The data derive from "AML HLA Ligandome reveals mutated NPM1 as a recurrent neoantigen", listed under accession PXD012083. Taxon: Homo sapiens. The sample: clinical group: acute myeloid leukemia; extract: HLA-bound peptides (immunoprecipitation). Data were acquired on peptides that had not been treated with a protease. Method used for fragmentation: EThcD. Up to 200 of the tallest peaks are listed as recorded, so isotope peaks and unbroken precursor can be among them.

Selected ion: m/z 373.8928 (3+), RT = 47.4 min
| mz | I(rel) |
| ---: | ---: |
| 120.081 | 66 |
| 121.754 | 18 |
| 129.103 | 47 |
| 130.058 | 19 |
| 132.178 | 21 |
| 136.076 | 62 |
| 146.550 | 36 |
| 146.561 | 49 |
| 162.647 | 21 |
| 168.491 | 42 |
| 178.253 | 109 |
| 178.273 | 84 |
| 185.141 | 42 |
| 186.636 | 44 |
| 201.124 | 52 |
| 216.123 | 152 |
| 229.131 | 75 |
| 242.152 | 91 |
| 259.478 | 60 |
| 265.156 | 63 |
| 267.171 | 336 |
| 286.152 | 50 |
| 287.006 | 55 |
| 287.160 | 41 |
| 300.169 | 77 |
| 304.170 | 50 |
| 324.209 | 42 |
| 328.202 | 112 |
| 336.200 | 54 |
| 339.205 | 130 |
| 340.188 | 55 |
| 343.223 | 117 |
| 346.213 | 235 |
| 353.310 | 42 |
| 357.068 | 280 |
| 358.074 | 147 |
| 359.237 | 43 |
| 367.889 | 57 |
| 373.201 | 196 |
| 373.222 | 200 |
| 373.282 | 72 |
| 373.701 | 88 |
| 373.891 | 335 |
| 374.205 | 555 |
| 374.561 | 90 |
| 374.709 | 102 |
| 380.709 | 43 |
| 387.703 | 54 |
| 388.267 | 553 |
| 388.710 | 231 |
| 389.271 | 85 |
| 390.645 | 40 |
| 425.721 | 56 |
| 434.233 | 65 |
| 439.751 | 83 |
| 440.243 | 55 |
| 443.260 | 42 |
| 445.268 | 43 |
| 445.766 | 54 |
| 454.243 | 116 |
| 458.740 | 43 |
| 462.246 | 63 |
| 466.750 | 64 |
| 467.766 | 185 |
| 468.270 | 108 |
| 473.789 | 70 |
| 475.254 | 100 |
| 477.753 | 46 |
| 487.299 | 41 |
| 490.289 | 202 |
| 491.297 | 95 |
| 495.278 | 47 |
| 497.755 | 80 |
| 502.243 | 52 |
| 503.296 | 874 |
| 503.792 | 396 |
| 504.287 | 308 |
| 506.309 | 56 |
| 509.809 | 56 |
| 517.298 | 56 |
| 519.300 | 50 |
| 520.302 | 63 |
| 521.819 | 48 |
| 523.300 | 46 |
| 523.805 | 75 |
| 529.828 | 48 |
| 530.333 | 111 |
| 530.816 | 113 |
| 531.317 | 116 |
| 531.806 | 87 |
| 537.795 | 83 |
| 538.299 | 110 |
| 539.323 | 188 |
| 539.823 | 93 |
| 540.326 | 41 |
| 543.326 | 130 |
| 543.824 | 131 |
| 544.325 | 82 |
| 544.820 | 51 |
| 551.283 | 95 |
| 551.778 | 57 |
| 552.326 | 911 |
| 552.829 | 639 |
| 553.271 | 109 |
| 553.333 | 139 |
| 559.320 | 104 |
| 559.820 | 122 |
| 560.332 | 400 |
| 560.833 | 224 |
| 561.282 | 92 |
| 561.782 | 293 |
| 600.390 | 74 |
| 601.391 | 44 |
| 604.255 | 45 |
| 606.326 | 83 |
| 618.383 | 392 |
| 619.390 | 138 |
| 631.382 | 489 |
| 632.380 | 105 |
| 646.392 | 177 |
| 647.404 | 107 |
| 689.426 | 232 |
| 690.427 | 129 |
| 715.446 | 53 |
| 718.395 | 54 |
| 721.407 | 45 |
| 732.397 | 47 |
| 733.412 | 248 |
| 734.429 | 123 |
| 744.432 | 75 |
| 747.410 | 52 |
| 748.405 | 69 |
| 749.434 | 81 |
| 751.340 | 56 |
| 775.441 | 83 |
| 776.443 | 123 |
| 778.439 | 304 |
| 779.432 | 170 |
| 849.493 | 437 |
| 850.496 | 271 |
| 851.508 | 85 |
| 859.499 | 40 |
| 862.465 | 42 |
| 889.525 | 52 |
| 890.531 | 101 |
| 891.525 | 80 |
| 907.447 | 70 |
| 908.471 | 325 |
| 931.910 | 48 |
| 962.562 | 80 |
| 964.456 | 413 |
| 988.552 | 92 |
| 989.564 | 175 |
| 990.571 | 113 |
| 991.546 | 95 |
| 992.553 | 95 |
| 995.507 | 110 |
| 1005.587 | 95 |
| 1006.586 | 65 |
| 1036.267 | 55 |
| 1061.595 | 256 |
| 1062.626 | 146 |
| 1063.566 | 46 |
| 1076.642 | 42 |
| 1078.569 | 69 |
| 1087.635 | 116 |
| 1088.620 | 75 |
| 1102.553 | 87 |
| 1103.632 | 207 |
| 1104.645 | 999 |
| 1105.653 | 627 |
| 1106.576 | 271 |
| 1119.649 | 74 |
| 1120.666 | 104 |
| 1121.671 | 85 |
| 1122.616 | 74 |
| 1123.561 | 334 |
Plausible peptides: {"TIRDKFARL": "confident, 99%"}
Modified residues: none
Elemental formula: C50H86N16O13
Calculated mass: 1118.6560 Da
Precursor error: +0.5 ppm
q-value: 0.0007
Protein match: Conserved oligomeric Golgi complex subunit 4 (COG4, Q9H9E3)
Residues: 722-730
What each peak is:
| m/z | ion |
|---|---|
| 359.237 | y3 |
| 506.309 | y4 |
| 749.434 | y6 |
| 509.809 | y8++ |
| 343.223 | z3 |
| 490.289 | z4 |
| 618.383 | z5 |
| 733.412 | z6 |
| 889.525 | z7 |
| 445.268 | z7++ |
| 988.552 | b8 |
| 388.267 | c3 |
| 503.296 | c4 |
| 631.382 | c5 |
| 849.493 | c7 |
| 1005.587 | c8 |
| 732.397 | y6-NH3 |
| 491.297 | z4+H |
| 619.390 | z5+H |
| 367.889 | prec-H2O+++ |
| 373.891 | prec+++ |
| 560.332 | prec++ |
| 120.081 | immonium F |
| 389.271 | c3 M+1 |
| 560.833 | prec++ M+1 |
| 632.380 | c5 M+1 |
| 850.496 | c7 M+1 |
| 1006.586 | c8 M+1 |